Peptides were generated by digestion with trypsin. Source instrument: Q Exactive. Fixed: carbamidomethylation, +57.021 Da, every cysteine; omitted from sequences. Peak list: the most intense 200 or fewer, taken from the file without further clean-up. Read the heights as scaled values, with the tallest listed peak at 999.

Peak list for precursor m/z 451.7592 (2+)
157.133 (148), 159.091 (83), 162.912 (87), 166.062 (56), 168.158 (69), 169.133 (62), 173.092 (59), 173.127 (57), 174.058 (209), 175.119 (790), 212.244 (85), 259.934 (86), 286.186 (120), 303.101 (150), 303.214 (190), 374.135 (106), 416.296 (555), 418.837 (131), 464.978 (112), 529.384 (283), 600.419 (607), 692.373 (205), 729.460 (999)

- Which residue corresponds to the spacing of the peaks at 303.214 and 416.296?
  It works out to 113.082, which fits leucine or isoleucine (L/I) (residue mass 113.084).

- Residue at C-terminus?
  It is arginine (R).

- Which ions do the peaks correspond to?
  175.119: y1 | 303.214: y2 | 416.296: y3 | 529.384: y4 | 600.419: y5 | 729.460: y6 | 174.058: b1 | 303.101: b2 | 374.135: b3 | 286.186: y2-NH3

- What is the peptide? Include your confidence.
  (+42.01)-MEALLKR
Match confidence: strong